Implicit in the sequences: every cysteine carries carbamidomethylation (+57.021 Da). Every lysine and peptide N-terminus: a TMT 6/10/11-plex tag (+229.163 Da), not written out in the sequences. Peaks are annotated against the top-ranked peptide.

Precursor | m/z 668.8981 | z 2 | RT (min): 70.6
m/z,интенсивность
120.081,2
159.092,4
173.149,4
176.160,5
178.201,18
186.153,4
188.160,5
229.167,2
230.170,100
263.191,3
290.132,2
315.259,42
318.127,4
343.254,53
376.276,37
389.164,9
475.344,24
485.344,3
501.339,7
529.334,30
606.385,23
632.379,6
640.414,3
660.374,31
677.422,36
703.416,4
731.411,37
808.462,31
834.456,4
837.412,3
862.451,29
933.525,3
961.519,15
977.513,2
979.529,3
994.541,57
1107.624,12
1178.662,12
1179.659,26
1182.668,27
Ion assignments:
376.28  y(1) +K
475.34  y(2) +V
606.39  y(3) +M
677.42  y(4) +A
808.46  y(5) +M
994.54  y(6) +W
343.25  b(1) +I
529.33  b(2) +W
660.37  b(3) +M
731.41  b(4) +A
862.45  b(5) +M
961.52  b(6) +V
977.51  y(6)-NH3
315.26  a(1)
501.34  a(2)
632.38  a(3)
703.42  a(4)
834.46  a(5)
933.53  a(6)
290.13  int. WM-CO
318.13  int. WM
389.16  int. WMA
159.09  imm. W
230.17  tag ion
Sequence: IWMAMVK
How sure: 99%
Theoretical neutral mass: 1335.7813 Da; Precursor error: +0.3 ppm; Share of listed intensity explained: 82%; Cleavages seen: 6 of 6; From protein: Carnitine O-palmitoyltransferase 1, liver isoform (Cpt1a, P97742); Location: 149-155; Species: Mus musculus; Precursor neutral mass: 1335.782 Da

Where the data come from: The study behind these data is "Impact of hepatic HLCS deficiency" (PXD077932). Species sampled: Mus musculus. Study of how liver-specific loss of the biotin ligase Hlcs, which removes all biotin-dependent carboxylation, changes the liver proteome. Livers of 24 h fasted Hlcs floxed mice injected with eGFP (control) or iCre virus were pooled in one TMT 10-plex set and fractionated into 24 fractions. Sample details: run type: fraction series; material: liver; genotype: Hlcs floxed; time: 24 h fasted; tmt mix: eGFP-injected control and iCre-injected Hlcs liver knockout; fraction: 23. Proteins were proteolysed with trypsin. Instrument and fragmentation method: Orbitrap Fusion Lumos, HCD.